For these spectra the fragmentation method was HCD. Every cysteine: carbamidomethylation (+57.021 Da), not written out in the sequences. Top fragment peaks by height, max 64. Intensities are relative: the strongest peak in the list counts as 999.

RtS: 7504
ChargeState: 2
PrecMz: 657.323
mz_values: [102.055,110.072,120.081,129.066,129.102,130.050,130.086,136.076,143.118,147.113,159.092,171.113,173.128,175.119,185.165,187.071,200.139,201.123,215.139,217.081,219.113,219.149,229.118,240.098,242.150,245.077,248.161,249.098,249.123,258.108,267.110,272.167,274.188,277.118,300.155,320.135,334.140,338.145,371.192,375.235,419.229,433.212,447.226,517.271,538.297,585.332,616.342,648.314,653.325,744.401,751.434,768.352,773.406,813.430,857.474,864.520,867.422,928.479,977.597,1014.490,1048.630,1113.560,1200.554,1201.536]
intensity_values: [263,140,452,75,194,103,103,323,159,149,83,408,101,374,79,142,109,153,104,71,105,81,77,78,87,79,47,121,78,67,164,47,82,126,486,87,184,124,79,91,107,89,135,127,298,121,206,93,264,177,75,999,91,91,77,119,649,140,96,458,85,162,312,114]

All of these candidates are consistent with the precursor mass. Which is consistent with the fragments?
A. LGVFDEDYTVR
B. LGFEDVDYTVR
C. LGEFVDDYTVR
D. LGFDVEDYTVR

Which one? C, LGEFVDDYTVR.

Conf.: almost certain, 99%
Identified fragments: 102.055 immonium E, 120.081 immonium F, 136.076 immonium Y, 143.118 a2, 171.113 b2, 173.128 int(TV-CO), 175.119 y1, 187.071 int(GE), 201.123 int(TV), 249.123 int(EF-CO), 274.188 y2, 277.118 int(EF), 300.155 b3, 334.140 int(GEF), 375.235 y3, 419.229 a4, 447.226 b4, 538.297 y4, 648.314 p-H2O(2+), 653.325 y5, 768.352 y6, 867.422 y7, 1014.490 y8, 1200.554 y10